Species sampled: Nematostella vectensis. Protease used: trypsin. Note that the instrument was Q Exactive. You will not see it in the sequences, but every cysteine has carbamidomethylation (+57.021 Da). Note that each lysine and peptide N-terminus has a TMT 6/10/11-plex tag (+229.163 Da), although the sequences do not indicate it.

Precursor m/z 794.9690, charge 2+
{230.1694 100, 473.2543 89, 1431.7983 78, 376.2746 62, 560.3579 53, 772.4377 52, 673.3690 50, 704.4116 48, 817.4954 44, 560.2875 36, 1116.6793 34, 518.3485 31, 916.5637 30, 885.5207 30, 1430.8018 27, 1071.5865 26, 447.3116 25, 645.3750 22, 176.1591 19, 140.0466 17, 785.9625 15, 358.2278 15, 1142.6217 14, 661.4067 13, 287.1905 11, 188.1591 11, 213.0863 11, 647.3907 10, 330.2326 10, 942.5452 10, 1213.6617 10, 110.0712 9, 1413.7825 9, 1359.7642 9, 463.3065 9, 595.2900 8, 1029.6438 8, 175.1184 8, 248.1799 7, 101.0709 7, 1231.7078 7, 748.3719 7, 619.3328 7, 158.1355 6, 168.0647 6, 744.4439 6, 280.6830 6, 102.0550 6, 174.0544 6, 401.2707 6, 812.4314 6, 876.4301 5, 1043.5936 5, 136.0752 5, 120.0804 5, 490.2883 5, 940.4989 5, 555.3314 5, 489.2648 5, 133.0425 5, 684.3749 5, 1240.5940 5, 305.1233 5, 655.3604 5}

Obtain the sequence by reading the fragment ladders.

The 2+ precursor ion, m/z 794.9690, has neutral mass 1587.923 Da.

y-ion ladder, read starting at the C-terminus, from H2O plus a proton (19.018):
y1 376.2746: +357.2568 = K(+229.16)
y2 447.3116: +71.0370 = A
y3 518.3485: +71.0369 = A
y4 647.3907: +129.0422 = E
y5 704.4116: +57.0209 = G
y6 817.4954: +113.0838 = L/I
y7 916.5637: +99.0683 = V
y8 1029.6438: +113.0801 = L/I
y9 1116.6793: +87.0355 = S
y10 1231.7078: +115.0285 = D
Step from the final y ion to the whole peptide (MH+): 357.22 = a gap that could be Q, or A + G, after taking off the terminal +229.16

b series read N-terminus first; origin at a proton (1.007):
b1 287.1905: +286.1832 = G with the terminal +229.16
b2 358.2278: +71.0373 = A
b3 473.2543: +115.0265 = D
b4 560.2875: +87.0332 = S
b5 673.3690: +113.0815 = L/I
b6 772.4377: +99.0687 = V
b7 885.5207: +113.0830 = L/I
b8 942.5452: +57.0245 = G
b9 1071.5865: +129.0413 = E
b10 1142.6217: +71.0352 = A
b11 1213.6617: +71.0400 = A
Subtracting water and the last b ion from MH+: 357.26 = K(+229.16)

The match is the peptide GADSIVLGEAAK. Its calculated mass is 1587.924 Da. These steps cannot tell L from I.

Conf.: 99%
Annotation: 102.0550 = E immonium; 230.1694 = intact tag; 287.1905 = b1+; 330.2326 = a2+; 358.2278 = b2+; 376.2746 = y1+; 447.3116 = y2+; 473.2543 = b3+; 518.3485 = y3+; 560.2875 = b4+; 645.3750 = a5+; 647.3907 = y4+; 655.3604 = b5-H2O+; 673.3690 = b5+; 704.4116 = y5+; 744.4439 = a6+; 772.4377 = b6+; 785.9625 = p-H2O++; 817.4954 = y6+; 885.5207 = b7+; 916.5637 = y7+; 942.5452 = b8+; 1029.6438 = y8+; 1043.5936 = a9+; 1071.5865 = b9+; 1116.6793 = y9+; 1142.6217 = b10+; 1213.6617 = b11+; 1231.7078 = y10+